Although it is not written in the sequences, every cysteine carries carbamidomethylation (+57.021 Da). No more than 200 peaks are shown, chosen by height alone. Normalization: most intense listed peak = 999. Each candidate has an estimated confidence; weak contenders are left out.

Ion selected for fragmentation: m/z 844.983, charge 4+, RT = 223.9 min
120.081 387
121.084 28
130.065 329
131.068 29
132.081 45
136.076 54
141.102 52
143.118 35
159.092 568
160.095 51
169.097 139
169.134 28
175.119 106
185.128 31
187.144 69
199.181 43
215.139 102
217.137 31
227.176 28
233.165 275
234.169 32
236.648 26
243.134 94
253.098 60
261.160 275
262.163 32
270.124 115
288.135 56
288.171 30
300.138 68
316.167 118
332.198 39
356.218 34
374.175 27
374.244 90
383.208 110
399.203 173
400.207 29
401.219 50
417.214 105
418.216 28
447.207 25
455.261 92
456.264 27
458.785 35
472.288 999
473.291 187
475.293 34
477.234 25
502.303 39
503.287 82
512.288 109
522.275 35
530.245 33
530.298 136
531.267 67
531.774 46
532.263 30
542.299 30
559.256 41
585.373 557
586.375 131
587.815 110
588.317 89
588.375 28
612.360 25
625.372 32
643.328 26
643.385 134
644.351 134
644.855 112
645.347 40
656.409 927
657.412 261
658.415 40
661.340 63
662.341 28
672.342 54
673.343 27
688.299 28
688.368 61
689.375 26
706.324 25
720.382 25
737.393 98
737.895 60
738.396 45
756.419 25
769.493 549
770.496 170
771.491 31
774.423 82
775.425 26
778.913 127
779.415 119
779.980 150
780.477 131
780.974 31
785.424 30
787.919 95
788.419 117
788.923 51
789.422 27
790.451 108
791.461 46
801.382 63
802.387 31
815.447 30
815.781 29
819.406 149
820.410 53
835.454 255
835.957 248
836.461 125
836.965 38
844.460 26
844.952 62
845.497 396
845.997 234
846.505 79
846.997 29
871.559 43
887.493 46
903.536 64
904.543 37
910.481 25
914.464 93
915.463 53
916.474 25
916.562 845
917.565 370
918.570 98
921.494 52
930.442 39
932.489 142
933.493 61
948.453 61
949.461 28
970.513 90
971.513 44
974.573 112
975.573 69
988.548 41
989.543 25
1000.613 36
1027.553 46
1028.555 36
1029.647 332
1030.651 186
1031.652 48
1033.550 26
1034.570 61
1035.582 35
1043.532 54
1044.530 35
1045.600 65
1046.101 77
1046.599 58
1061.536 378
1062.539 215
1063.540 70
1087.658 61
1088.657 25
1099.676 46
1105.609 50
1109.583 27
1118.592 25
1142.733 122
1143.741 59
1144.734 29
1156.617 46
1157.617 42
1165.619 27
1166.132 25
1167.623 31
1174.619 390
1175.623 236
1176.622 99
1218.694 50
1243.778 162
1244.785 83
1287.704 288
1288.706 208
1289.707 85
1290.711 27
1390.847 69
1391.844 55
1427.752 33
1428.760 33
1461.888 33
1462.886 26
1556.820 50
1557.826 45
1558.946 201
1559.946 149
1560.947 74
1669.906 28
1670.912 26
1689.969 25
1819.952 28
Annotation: 472.288 is y4; 656.409 is y6; 916.562 is y8; 159.092 is immonium W; 585.373 is y5; 769.493 is y7; 1174.619 is b10; 120.081 is immonium F; 1061.536 is b9; 917.565 is y8 iso1; 1029.647 is y9; 1287.704 is b11; 233.165 is a2; 261.160 is b2; 657.412 is y6 iso1; 1175.623 is b10 iso1; 1062.539 is b9 iso1; 1288.706 is b11 iso1; 1558.946 is y14; 473.291 is y4 iso1; 1030.651 is y9 iso1; 770.496 is y7 iso1; 1243.778 is y11; 779.980 is y14++; 1559.946 is y14 iso1; 819.406 is b7; 932.489 is b8; 169.097 is int(PA); 530.298 is int(PAFTL); 643.385 is int(PAFTLI); 586.375 is y5 iso1; 780.477 is y14++ iso1; 1142.733 is y10; 316.167 is int(PAF); 270.124 is int(WT-H2O); 383.208 is int(IWT-H2O); 175.119 is y1; 417.214 is int(PAFT); 215.139 is int(TI); 1176.622 is b10 iso2; 918.570 is y8 iso2; 243.134 is int(LE); 455.261 is y4-NH3; 374.244 is b3; 1289.707 is b11 iso2; 1244.785 is y11 iso1; 503.287 is b4; 1046.101 is y18++ iso1; 1560.947 is y14 iso2; 1063.540 is b9 iso2; 1390.847 is y12; 187.144 is int(TI-CO); 300.138 is int(MPA); 1045.600 is y18++; 933.493 is b8 iso1; 688.368 is b6; 1143.741 is y10 iso1; 1046.599 is y18++ iso2; 288.135 is int(WT); 1391.844 is y12 iso1; 1043.532 is b9-H2O; 820.410 is b7 iso1; 141.102 is int(PA-CO); 160.095 is immonium W iso1; 401.219 is int(IWT); 1556.820 is b13-H2O; 1031.652 is y9 iso2; 1156.617 is b10-H2O; 1557.826 is b13-H2O iso1; 199.181 is int(LL-CO); 1157.617 is b10-H2O iso1; 658.415 is y6 iso2; 332.198 is int(FIA); 1044.530 is b9-H2O iso1; 458.785 is y8++; 356.218 is int(LLE); 475.293 is a4; 1461.888 is y13; 234.169 is a2 iso1; 262.163 is b2 iso1; 780.974 is y14++ iso2; 185.128 is int(IA); 542.299 is b5-H2O; 532.263 is int(WTIM); 1144.734 is y10 iso2; 121.084 is immonium F iso1; 227.176 is int(LL); 1669.906 is b14-H2O; 418.216 is int(PAFT) iso1; 1290.711 is b11 iso3; 456.264 is y4-NH3 iso1; 374.175 is int(MIE); 1670.912 is b14-H2O iso1; 689.375 is b6 iso1; 236.648 is y4++; 1462.886 is y13 iso1; 1689.969 is y15; 447.207 is int(MPAF)
Proposed peptide: FLLEGQMIELIWTIMPAFTLIFIALPSLR (99%)
Modified residues: none
Share of listed intensity explained: 68%
Backbone bonds with an ion: 22 of 28
Observed mass: 3375.903 Da
Residues whose order the peaks leave open: F1-L2, G5-Q6, W12-I14, P26-L28

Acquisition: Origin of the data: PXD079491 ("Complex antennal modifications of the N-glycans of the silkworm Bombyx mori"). This one is from Bombyx mori. Experimental condition: extract: HILIC glycopeptide enrichment, trypsin in-solution digest. The proteins underwent trypsin digestion. The instrument in this experiment was Q Exactive HF; ions were fragmented by HCD.